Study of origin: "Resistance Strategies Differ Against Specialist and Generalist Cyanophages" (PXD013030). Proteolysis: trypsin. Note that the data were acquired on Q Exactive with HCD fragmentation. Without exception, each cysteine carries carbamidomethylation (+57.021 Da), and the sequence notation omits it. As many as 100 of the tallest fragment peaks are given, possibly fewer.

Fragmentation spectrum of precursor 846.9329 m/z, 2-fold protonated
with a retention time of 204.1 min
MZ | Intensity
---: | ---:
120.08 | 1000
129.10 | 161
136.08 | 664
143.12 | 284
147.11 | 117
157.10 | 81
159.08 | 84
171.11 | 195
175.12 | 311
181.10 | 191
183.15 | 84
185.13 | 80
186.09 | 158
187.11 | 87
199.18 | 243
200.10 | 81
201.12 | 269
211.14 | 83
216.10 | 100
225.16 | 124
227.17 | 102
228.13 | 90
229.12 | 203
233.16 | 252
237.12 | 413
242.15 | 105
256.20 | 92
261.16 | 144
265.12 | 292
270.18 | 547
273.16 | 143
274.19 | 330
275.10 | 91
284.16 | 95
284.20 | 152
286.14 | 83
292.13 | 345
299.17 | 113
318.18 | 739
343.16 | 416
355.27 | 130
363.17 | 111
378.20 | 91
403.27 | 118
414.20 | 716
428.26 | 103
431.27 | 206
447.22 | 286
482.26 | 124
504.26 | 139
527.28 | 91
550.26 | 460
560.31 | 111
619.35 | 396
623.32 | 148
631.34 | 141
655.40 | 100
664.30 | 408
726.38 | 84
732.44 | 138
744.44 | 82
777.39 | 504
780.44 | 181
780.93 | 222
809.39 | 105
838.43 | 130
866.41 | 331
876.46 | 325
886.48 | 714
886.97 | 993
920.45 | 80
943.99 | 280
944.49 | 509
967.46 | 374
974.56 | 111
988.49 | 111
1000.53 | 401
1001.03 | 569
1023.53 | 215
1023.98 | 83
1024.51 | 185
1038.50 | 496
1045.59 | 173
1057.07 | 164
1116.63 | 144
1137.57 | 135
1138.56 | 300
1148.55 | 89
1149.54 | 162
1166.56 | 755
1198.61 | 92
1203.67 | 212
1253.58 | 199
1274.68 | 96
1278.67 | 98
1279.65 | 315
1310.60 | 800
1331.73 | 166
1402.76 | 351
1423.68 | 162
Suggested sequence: VGLLGDDFVLNPS(fo)YR
ID confidence: highly likely
Modified residues: formylation on S13
Calculated mass: 1691.8519 Da
Mass error: -0.4 ppm
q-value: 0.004
Neutral mass: 1691.851 Da
Fragment ions: 175.12 y1; 550.26 y4; 664.30 y5; 777.39 y6; 876.46 y7; 1023.53 y8; 1138.56 y9; 1253.58 y10; 1310.60 y11; 1423.68 y12; 157.10 b2; 270.18 b3; 129.10 a2; 284.20 GLL internal; 286.14 LGD internal; 120.08 F immonium; 136.08 Y immonium